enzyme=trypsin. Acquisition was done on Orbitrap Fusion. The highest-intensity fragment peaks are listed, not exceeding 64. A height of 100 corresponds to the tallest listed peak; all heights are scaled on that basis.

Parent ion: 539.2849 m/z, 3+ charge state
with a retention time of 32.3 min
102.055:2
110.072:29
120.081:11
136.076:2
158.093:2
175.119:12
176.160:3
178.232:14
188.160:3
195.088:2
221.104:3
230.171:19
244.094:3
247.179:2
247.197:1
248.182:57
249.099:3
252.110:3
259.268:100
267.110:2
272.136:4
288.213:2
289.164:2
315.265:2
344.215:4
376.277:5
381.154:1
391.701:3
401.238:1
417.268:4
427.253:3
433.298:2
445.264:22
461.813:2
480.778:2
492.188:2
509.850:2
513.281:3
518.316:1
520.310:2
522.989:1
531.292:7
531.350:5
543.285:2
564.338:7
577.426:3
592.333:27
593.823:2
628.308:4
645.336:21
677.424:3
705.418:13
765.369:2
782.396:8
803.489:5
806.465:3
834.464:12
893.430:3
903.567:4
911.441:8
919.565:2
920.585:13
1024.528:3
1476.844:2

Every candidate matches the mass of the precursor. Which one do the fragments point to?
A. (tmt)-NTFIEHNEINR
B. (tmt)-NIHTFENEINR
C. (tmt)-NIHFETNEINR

Select A ((tmt)-NTFIEHNEINR). Matched b and y ions by option: 14 for A, 6 for B and 6 for C.

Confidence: 99%
Assigned peaks:
175.119	y1+
289.164	y2+
531.292	y4+
645.336	y5+
782.396	y6+
391.701	y6++
911.441	y7+
1024.528	y8+
344.215	b1+
445.264	b2+
592.333	b3+
705.418	b4+
834.464	b5+
543.285	b7++
158.093	y1-NH3+
272.136	y2-NH3+
513.281	y4-H2O+
628.308	y5-NH3+
765.369	y6-NH3+
893.430	y7-H2O+
427.253	b2-H2O+
417.268	a2+
564.338	a3+
677.424	a4+
806.465	a5+
244.094	internal NE
249.099	internal EH-H2O
252.110	internal HN
267.110	internal EH
381.154	internal EHN
102.055	imm E
110.072	imm H
120.081	imm F
230.171	cleaved tag